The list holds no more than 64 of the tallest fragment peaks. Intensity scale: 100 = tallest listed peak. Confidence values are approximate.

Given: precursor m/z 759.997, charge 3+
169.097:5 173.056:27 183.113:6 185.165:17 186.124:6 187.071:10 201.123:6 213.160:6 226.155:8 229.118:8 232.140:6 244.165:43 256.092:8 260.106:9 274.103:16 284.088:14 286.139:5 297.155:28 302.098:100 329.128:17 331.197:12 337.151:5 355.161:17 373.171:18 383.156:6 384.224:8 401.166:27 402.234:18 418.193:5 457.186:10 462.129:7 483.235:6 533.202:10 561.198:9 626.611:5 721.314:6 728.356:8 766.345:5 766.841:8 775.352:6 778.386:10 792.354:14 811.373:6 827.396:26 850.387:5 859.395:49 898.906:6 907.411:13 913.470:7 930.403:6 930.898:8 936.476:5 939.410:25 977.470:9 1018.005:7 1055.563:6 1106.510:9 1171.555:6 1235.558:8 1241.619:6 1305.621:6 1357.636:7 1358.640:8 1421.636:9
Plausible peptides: {"N[+0.9840]GEVC[+57.0215]PAQWEEGKAGM[+15.9949]DASPK": "very high, 98%"}
Share of listed intensity explained: 83%
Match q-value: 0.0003
From protein: Thioredoxin peroxidase (VSAL_I2441, B6EK71)
Location: 167-187
Protein's organism: Aliivibrio salmonicida
Neutral mass: 2276.969 Da
Residues whose order the peaks leave open: N1-G2, P6-A7, G12-K13, G15-D17, P20-K21
Annotation: 169.097 = PA internal, 173.056 = b2, 186.124 = GK internal, 187.071 = GE internal, 201.123 = EV-CO internal, 226.155 = y2-H2O, 229.118 = EV internal, 244.165 = y2, 260.106 = VC[+57.0215] internal, 274.103 = a3, 284.088 = b3-H2O, 286.139 = GEV internal, 297.155 = PAQ internal, 302.098 = b3, 329.128 = C[+57.0215]PA internal, 331.197 = y3, 373.171 = a4, 383.156 = b4-H2O, 384.224 = y4-H2O, 401.166 = b4, 402.234 = y4, 457.186 = C[+57.0215]PAQ internal, 483.235 = PAQW internal, 533.202 = a5, 561.198 = b5, 721.314 = y7, 728.356 = y8-CH4SO, 766.345 = y14-H2O(2+), 766.841 = y14-NH3(2+), 775.352 = y14(2+), 792.354 = y8, 827.396 = y16-CH4SO(2+), 850.387 = y16-H2O(2+), 859.395 = y16(2+), 907.411 = y17-CH4SO(2+), 913.470 = y10-CH4SO, 930.403 = y17-H2O(2+), 930.898 = y17-NH3(2+), 939.410 = y17(2+), 977.470 = y10, 1106.510 = y11, 1171.555 = y12-CH4SO, 1235.558 = y12, 1357.636 = y13-CH4SO, 1358.640 = y13-CH4SO M+1, 1421.636 = y13

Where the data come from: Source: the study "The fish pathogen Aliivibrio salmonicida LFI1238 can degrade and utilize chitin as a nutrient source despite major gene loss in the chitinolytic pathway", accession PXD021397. The sample was prepared from Aliivibrio salmonicida LFI1238. Experimental condition: strain: LFI1238; medium: minimal medium with 1% beta-chitin as sole carbon source; time: mid-exponential phase. The peptides come from proteins digested with trypsin. Instrument used: Q Exactive. Fragmentation used: HCD.